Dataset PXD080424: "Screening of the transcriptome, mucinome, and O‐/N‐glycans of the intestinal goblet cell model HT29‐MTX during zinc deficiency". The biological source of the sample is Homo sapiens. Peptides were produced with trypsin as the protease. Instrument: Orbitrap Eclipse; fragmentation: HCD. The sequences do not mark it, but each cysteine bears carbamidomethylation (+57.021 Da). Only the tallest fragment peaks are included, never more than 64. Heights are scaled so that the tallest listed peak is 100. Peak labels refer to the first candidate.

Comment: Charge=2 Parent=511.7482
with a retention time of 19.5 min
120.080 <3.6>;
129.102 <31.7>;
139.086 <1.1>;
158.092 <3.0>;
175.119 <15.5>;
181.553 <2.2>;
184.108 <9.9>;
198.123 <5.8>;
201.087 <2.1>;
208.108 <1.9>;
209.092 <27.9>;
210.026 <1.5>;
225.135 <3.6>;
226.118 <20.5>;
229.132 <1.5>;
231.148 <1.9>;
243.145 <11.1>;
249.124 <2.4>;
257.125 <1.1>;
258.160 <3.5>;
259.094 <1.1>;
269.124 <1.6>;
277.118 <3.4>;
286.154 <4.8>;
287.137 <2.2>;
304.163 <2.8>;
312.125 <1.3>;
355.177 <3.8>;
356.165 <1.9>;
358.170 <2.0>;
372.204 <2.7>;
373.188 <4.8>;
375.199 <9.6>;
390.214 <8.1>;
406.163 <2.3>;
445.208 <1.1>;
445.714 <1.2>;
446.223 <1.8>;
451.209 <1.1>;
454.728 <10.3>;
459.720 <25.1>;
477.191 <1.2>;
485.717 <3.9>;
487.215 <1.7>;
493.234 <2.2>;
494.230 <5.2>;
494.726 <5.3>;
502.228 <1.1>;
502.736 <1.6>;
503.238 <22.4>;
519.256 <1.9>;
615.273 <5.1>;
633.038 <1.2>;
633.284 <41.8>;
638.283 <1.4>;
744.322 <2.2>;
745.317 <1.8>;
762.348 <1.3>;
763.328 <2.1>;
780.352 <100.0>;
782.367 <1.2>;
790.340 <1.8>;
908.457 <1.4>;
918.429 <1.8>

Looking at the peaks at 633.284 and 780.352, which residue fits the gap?
The residue mass of phenylalanine (F) is 147.068, which matches the gap of 147.068.

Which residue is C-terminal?
R, arginine.

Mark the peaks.
  175.119 y1 +R
  304.163 y2 +E
  375.199 y3 +A
  633.284 y5 +EE
  780.352 y6 +F
  908.457 y7 +K
  454.728 y7^2+
  243.145 b2 +NK
  390.214 b3 +F
  519.256 b4 +E
  158.092 y1-NH3
  286.154 y2-H2O
  287.137 y2-NH3
  358.170 y3-NH3
  487.215 y4-NH3
  615.273 y5-H2O
  762.348 y6-H2O
  763.328 y6-NH3
  225.135 b2-H2O
  226.118 b2-NH3
  372.204 b3-H2O
  373.188 b3-NH3
  502.228 b4-NH3
  503.238 parent-NH3^2+
  201.087 internal-EA
  249.124 internal-FE-CO
  259.094 internal-EE
  277.118 internal-FE
  406.163 internal-FEE
  120.080 immonium F

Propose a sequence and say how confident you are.
NKFEEAER
Confidence: near certain, 99%

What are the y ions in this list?
y1, y2, y3, y5, y6 and y7.

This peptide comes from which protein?
Glucosidase 2 subunit beta (PRKCSH, P14314), residues 375 to 382.

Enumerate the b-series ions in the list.
b2, b3 and b4.